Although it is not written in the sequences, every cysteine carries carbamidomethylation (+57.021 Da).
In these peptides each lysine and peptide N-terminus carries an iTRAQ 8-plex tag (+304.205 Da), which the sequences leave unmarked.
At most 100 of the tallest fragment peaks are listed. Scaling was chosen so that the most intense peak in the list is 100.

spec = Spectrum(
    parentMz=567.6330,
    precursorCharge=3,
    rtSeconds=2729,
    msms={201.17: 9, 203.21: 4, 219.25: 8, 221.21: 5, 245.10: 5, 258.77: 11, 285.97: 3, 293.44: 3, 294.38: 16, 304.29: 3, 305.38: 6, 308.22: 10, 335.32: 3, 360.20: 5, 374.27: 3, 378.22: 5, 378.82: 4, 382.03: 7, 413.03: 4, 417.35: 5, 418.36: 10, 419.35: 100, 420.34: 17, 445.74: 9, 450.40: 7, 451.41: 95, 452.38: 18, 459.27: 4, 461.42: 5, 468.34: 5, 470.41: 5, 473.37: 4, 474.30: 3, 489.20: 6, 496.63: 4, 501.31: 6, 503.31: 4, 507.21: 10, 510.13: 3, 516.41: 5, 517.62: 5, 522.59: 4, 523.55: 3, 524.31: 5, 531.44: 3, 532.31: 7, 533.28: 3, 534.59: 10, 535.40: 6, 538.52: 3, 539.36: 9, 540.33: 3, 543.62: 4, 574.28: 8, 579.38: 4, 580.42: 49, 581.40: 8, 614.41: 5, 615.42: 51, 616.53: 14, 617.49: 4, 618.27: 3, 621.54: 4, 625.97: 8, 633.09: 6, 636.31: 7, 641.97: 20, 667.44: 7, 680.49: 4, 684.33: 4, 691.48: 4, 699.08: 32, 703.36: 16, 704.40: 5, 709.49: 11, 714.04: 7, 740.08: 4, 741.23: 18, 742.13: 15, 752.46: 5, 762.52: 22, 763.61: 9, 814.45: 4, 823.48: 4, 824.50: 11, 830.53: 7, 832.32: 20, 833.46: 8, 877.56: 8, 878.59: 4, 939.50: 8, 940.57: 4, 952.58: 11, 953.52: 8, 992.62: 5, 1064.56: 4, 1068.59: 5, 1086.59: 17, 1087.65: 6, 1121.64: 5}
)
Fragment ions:
451.41: y1 +K
580.42: y2 +E
709.49: y3 +E
824.50: y4 +D
939.50: y5 +D
470.41: y5²⁺
1086.59: y6 +F
641.97: y8²⁺ +PV
419.35: b1 +N
516.41: b2 +P
258.77: b2²⁺
615.42: b3 +V
308.22: b3²⁺
762.52: b4 +F
877.56: b5 +D
992.62: b6 +D
1121.64: b7 +E
625.97: b8²⁺ +E
691.48: y3-H2O
420.34: b1 isotope
452.38: y1 isotope
581.40: y2 isotope
616.53: b3 isotope
763.61: b4 isotope
878.59: b5 isotope
940.57: y5 isotope
1087.65: y6 isotope
ID: NPVFDDEEK
P(correct): 0.99
PTMs: only the fixed ones | Formula: C61[13C]14H117N17[15N]2O25 | Calculated mass: 1699.8878 Da | Precursor mass error: -6.3 ppm | Share of listed intensity explained: 53% | Cleavages seen: 8 of 8

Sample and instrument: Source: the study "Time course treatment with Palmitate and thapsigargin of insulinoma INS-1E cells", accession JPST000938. The sample originates from Rattus rattus. Sample details: material: INS-1E insulinoma cells; strain: INS-1E. Protease for the digest: trypsin. MS instrument: LTQ Orbitrap Velos | fragmentation: CID. Fragment m/z values are accurate only to about 0.5.